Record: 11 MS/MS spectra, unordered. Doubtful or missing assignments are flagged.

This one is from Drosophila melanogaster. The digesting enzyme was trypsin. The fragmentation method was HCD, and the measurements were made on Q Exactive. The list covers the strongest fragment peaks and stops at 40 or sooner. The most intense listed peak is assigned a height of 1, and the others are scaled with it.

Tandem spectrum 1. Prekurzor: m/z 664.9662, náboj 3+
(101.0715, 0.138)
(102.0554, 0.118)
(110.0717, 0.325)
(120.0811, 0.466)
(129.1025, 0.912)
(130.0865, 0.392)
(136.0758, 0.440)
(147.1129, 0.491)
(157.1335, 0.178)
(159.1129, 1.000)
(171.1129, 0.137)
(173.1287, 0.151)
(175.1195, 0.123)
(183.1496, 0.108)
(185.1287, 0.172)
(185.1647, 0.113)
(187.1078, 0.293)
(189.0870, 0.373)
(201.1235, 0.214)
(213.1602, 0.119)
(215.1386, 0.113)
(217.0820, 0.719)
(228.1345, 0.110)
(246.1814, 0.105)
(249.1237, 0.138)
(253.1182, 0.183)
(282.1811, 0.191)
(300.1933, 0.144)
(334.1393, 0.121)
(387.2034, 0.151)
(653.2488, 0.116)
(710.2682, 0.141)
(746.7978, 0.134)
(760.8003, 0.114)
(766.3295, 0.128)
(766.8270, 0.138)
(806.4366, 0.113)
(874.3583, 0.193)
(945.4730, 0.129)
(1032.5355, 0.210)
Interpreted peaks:
147.1129  y1
246.1814  y2
217.0820  b2
129.1025  y1-H2O
130.0865  y1-NH3
189.0870  a2
101.0715  immonium Q
102.0554  immonium E
120.0811  immonium F
136.0758  immonium Y
Sequences that fit:
  SEVFTYQPEADNTLNVK + a calcium ion in place of two protons (+37.947 Da) (site open) (40%)
  other (60%)

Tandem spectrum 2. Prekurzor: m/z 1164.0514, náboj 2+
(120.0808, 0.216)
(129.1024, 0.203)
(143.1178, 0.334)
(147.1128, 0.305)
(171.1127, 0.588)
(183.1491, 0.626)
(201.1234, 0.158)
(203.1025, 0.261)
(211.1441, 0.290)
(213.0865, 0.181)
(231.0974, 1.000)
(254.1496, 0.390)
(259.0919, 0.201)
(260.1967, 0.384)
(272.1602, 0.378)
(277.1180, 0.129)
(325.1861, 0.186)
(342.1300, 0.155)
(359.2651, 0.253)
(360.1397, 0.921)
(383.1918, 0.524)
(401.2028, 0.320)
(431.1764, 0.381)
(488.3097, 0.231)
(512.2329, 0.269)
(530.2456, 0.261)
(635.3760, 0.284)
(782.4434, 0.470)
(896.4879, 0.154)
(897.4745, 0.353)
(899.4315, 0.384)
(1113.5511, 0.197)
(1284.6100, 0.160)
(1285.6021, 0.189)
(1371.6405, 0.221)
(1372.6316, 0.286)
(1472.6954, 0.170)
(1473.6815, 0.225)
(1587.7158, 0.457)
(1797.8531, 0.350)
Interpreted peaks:
147.1128  y1
260.1967  y2
359.2651  y3
488.3097  y4
635.3760  y5
782.4434  y6
897.4745  y7
1113.5511  y9
1285.6021  y11
1372.6316  y12
1473.6815  y13
1587.7158  y14
1797.8531  y16
899.4315  y16++
171.1127  b2
272.1602  b3
401.2028  b4
530.2456  b5
129.1024  y1-H2O
254.1496  b3-H2O
383.1918  b4-H2O
512.2329  b5-H2O
143.1178  a2
183.1491  int(PI-CO)
201.1234  int(VT)
203.1025  int(TE-CO)
211.1441  int(PI)
213.0865  int(TE-H2O)
231.0974  int(TE)
259.0919  int(EE)
277.1180  int(FE)
325.1861  int(PIN)
342.1300  int(TEE-H2O)
360.1397  int(TEE)
120.0808  immonium F
Sequences that fit:
  AVTEEPINTSGDTDN(deam)FFEVLK (90%)
  AVTEEPIN(deam)TSGDTDNFFEVLK (5%)

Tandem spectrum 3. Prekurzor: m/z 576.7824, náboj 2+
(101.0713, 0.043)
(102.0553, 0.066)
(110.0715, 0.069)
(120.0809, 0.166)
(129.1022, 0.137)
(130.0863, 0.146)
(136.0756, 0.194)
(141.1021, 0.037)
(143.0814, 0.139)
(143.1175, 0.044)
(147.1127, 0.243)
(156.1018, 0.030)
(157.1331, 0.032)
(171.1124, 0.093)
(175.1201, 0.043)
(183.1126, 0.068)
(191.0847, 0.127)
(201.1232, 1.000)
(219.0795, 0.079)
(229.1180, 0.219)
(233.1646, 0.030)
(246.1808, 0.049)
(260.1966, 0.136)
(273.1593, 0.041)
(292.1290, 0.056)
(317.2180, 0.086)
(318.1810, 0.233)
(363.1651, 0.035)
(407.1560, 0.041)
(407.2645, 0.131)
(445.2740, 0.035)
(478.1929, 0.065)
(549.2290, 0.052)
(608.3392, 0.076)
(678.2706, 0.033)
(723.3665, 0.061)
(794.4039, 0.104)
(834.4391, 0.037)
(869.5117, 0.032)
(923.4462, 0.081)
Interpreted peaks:
147.1127  y1
246.1808  y2
317.2180  y3
445.2740  y4
608.3392  y5
723.3665  y6
794.4039  y7
923.4462  y8
229.1180  b2
129.1022  y1-H2O
130.0863  y1-NH3
201.1232  a2
143.1175  int(AV-CO)
171.1124  int(AV)
292.1290  int(YQ)
363.1651  int(YQA)
407.1560  int(DYQ)
478.1929  int(ADYQ)
101.0713  immonium Q
102.0553  immonium E
136.0756  immonium Y
Sequences that fit:
  DLEADYQAVK at M+1 (99%)

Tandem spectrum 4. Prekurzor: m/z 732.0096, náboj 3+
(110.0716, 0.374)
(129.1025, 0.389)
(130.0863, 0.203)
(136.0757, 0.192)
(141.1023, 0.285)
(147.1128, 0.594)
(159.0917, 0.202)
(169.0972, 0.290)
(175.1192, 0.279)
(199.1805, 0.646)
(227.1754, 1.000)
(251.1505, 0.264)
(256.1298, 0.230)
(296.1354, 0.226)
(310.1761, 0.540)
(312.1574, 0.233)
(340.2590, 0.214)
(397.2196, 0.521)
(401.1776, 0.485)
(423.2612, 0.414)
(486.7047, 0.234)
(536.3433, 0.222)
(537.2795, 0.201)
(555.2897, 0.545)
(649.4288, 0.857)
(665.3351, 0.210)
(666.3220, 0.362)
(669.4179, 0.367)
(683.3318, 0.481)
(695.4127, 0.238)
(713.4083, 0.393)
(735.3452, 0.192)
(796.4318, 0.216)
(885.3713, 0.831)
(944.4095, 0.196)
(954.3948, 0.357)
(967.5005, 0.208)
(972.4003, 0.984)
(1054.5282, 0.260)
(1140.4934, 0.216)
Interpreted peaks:
397.2196  y3
555.2897  y5
796.4318  y7
967.5005  y9
1054.5282  y10
401.1776  b3
885.3713  b8
972.4003  b9
486.7047  b9++
1140.4934  b11
537.2795  y5-H2O
665.3351  y6-H2O
666.3220  y6-NH3
954.3948  b9-H2O
944.4095  a9
256.1298  int(SPA)
296.1354  int(SAH)
110.0716  immonium H
Sequences that fit:
  DERPGQSDSPASGNLQSAHLQ (90%)

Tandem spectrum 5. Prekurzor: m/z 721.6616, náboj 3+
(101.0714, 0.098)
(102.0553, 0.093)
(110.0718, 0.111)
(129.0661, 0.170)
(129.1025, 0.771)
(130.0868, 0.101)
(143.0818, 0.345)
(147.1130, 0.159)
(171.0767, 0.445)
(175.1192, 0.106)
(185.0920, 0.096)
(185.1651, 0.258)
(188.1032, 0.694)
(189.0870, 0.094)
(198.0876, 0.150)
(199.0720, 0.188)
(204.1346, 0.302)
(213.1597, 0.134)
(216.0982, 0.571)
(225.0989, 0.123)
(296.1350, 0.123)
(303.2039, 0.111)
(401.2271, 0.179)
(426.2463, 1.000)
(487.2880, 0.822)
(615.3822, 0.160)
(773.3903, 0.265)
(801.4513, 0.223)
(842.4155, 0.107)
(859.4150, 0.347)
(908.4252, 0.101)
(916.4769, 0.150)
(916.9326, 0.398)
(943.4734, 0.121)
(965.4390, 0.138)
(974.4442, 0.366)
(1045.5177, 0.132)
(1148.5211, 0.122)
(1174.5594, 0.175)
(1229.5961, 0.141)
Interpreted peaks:
147.1130  y1
204.1346  y2
303.2039  y3
487.2880  y5
615.3822  y6
801.4513  y8
401.2271  y8++
916.4769  y9
1045.5177  y10
1174.5594  y11
773.3903  y15++
859.4150  y17++
916.9326  y18++
974.4442  y19++
216.0982  b2
129.1025  y1-H2O
130.0868  y1-NH3
908.4252  y18-NH3++
965.4390  y19-H2O++
198.0876  b2-H2O
199.0720  b2-NH3
188.1032  a2
185.0920  int(PS)
102.0553  immonium E
Sequences that fit:
  NTDN(deam)GDGSKVEEDGEKPSVGK (90%)

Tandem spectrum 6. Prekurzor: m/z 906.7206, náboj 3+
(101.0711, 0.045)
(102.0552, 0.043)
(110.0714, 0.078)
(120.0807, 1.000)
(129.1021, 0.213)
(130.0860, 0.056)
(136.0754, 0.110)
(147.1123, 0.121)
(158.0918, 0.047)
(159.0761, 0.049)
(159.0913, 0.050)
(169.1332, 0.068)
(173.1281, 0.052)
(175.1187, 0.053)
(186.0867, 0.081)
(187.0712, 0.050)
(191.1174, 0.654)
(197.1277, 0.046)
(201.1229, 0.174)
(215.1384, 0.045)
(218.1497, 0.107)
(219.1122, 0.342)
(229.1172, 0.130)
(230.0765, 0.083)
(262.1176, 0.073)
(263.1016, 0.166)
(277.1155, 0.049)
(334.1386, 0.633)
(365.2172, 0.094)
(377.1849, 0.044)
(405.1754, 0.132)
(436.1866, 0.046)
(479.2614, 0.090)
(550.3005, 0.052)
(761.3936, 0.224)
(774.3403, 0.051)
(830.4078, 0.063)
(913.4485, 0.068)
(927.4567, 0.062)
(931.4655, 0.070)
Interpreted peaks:
147.1123  y1
218.1497  y2
365.2172  y3
479.2614  y4
550.3005  y5
761.3936  y7
774.3403  y13++
219.1122  b2
334.1386  b3
405.1754  b4
129.1021  y1-H2O
130.0860  y1-NH3
201.1229  y2-NH3
830.4078  y8-H3PO4
931.4655  y9-H3PO4
191.1174  a2
158.0918  int(NA-CO)
159.0761  int(DA-CO)
186.0867  int(NA)
187.0712  int(DA)
230.0765  int(ND)
262.1176  int(FN)
263.1016  int(FD)
277.1155  int(FE)
101.0711  immonium Q
102.0552  immonium E
120.0807  immonium F
Sequences that fit:
  AFDAFNDNFEDQFKTS(ph)PNANFAK (95%)

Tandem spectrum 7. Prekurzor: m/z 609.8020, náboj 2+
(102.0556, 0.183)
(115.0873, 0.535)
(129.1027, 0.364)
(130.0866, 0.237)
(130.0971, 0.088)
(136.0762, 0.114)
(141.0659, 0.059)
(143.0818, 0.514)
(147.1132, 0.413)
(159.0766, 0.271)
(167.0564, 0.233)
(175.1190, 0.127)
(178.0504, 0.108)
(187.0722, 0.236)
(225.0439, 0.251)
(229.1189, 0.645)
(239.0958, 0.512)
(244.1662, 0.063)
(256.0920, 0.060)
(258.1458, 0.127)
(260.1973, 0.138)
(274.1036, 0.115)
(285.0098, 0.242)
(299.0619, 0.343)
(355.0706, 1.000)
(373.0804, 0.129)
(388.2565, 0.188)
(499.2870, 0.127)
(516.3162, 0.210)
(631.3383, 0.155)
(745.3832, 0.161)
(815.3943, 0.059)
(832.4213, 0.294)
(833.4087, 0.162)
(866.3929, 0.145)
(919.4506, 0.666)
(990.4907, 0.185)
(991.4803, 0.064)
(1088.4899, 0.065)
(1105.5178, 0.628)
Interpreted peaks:
147.1132  y1
260.1973  y2
388.2565  y4
516.3162  y5
631.3383  y6
745.3832  y7
832.4213  y8
919.4506  y9
990.4907  y10
1105.5178  y11
229.1189  b2
129.1027  y1-H2O
130.0866  y1-NH3
499.2870  y5-NH3
815.3943  y8-NH3
1088.4899  y11-NH3
141.0659  int(AS-H2O)
159.0766  int(AS)
187.0722  int(N(deam)A)
256.0920  int(N(deam)AS-H2O)
274.1036  int(N(deam)AS)
Sequences that fit:
  IN(deam)ASSNDQGALK (99%)

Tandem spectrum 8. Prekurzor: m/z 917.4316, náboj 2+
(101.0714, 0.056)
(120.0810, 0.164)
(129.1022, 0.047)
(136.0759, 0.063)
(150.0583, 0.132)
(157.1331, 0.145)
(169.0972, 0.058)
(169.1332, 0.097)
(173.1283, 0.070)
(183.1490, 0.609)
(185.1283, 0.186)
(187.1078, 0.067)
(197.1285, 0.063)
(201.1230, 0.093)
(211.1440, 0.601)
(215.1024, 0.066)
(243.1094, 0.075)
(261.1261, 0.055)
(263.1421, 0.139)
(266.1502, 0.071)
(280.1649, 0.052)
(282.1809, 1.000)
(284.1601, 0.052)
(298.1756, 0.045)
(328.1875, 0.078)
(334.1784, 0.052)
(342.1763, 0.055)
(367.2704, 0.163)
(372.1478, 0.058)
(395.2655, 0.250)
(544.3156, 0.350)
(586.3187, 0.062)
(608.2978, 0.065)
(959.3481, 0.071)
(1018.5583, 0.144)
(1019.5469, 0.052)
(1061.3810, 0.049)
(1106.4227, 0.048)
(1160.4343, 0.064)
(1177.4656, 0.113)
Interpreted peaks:
150.0583  y1
263.1421  y2
334.1784  y3
544.3156  y5
342.1763  b3
959.3481  b8
1106.4227  b9
1177.4656  b10
1160.4343  b10-NH3
282.1809  int(AIP)
372.1478  int(NQE)
395.2655  int(AIPI)
101.0714  immonium Q
120.0810  immonium F
Sequences that fit:
  VNQEEEDDFAIPIALM (99%)

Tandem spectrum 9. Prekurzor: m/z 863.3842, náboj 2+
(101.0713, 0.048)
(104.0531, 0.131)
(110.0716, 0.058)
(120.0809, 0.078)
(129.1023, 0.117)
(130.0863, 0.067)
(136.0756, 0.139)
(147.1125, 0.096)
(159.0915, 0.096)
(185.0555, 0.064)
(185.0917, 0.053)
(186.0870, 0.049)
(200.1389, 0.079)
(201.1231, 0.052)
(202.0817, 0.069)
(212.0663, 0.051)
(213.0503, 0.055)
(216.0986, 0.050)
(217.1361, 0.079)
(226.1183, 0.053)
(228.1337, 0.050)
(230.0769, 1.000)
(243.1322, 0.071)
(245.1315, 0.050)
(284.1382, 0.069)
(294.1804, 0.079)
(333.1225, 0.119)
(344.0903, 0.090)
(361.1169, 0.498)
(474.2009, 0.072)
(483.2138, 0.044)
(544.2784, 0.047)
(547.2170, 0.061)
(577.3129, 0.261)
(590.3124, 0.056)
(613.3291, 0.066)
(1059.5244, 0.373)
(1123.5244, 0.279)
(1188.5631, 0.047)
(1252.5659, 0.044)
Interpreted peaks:
147.1125  y1
294.1804  y2
577.3129  y4
1123.5244  y9
1252.5659  y10
230.0769  b2
361.1169  b3
474.2009  b4
129.1023  y1-H2O
130.0863  y1-NH3
1059.5244  y9-CH4SO
1188.5631  y10-CH4SO
212.0663  b2-H2O
213.0503  b2-NH3
344.0903  b3-NH3
202.0817  a2
333.1225  a3
185.0917  int(PS)
216.0986  int(TN)
217.1361  int(ML-CO)
243.1322  int(LE)
245.1315  int(ML)
284.1382  int(PW)
547.2170  int(PSTNM(ox))
104.0531  immonium M
120.0809  immonium F
159.0915  immonium W
Sequences that fit:
  DNMLEPSTNM(ox)PWFK (95%)

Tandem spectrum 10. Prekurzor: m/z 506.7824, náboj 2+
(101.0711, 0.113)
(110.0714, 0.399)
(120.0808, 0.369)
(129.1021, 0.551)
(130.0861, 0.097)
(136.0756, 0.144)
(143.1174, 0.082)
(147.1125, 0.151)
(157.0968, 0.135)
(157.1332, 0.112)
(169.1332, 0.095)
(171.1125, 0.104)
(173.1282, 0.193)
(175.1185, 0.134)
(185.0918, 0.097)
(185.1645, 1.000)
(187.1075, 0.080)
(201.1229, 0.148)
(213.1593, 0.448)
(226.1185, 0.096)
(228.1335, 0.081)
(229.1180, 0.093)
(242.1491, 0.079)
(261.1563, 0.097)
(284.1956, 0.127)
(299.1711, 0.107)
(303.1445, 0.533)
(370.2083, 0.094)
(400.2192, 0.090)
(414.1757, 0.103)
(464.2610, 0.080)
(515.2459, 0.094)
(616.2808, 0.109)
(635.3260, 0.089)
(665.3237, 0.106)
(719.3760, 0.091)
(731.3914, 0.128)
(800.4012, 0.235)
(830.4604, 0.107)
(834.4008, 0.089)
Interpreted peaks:
303.1445  y2
616.2808  y5
800.4012  y7
213.1593  b2
284.1956  b3
414.1757  y3-NH3
185.1645  a2
143.1174  int(VA-CO)
171.1125  int(VA)
228.1335  int(LN)
299.1711  int(ALN)
370.2083  int(ALNA)
101.0711  immonium Q
110.0714  immonium H
120.0808  immonium F
Sequences that fit:
  IVALNAQHF (95%)

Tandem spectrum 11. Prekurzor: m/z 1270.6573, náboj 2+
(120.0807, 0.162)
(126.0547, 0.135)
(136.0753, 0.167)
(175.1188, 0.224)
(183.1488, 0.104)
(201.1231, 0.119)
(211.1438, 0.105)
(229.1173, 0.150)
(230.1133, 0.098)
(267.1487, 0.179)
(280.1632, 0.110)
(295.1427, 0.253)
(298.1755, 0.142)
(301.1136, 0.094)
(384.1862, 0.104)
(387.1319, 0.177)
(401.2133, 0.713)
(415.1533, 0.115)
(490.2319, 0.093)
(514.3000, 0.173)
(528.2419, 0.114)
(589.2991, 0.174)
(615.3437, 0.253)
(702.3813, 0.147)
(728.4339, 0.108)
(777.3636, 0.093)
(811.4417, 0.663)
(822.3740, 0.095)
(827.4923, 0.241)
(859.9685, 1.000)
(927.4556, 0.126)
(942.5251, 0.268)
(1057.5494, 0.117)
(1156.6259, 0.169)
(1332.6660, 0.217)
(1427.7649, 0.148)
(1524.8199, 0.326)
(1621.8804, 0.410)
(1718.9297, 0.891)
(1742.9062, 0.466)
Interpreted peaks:
175.1188  y1
401.2133  y3
514.3000  y4
615.3437  y5
728.4339  y6
827.4923  y7
942.5251  y8
1057.5494  y9
1156.6259  y10
1427.7649  y13
1524.8199  y14
1621.8804  y15
811.4417  y15++
1718.9297  y16
859.9685  y16++
295.1427  b2
822.3740  b7
384.1862  y3-NH3
267.1487  a2
183.1488  int(LP-CO)
201.1231  int(LN(deam)-CO)
211.1438  int(LP)
229.1173  int(LN(deam))
301.1136  int(N(deam)GQ)
415.1533  int(N(deam)GQN)
120.0807  immonium F
Sequences that fit:
  FFLN(deam)GQNPPPGTIVDDVITLPER (85%)
  FFLNGQN(deam)PPPGTIVDDVITLPER (10%)